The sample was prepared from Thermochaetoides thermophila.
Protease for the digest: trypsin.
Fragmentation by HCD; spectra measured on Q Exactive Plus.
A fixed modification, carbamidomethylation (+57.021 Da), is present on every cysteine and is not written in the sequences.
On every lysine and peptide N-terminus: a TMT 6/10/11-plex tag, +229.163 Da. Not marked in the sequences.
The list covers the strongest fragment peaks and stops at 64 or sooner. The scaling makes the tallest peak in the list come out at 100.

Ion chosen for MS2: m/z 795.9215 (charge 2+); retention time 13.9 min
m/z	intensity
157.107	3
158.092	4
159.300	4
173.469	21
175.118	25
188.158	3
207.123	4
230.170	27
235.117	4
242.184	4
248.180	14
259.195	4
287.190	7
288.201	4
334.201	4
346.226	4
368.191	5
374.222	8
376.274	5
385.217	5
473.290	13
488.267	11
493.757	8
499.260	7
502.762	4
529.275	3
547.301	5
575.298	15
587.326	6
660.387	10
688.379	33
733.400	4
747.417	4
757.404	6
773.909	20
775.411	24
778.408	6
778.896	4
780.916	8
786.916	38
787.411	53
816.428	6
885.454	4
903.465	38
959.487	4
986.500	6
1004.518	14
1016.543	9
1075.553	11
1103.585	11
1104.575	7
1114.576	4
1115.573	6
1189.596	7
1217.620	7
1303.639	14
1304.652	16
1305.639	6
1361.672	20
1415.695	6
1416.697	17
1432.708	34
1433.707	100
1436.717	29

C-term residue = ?
R (arginine).

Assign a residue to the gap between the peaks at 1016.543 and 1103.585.
The gap equals 87.042 and corresponds to serine (S), which has a residue mass of 87.032.

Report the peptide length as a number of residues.
The peptide is 13 residues long.

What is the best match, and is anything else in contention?
1. GSNSLSQTANNLR (confidence 99%)

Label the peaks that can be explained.
precursor-NH3++ (787.411), precursor-H2O++ (786.916), b7+ (903.465), b5+ (688.379), intact tag (230.170), y1+ (175.118), b6+ (775.411), y12+ (1304.652), b4+ (575.298), b11+ (1303.639), b8+ (1004.518), b3+ (488.267), y10+ (1103.585), b9+ (1075.553), a5+ (660.387), y9+ (1016.543), b2+ (374.222), y11+ (1217.620), b10+ (1189.596), y4-NH3+ (499.260), b1+ (287.190), y7+ (816.428), b6-H2O+ (757.404), b8-H2O+ (986.500), y5+ (587.326), a4+ (547.301), y3-NH3+ (385.217), a2+ (346.226), b7-H2O+ (885.454), y2+ (288.201), y1-NH3+ (158.092), a1+ (259.195), a6+ (747.417), y1-H2O+ (157.107)

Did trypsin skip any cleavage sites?
Missed sites: 0.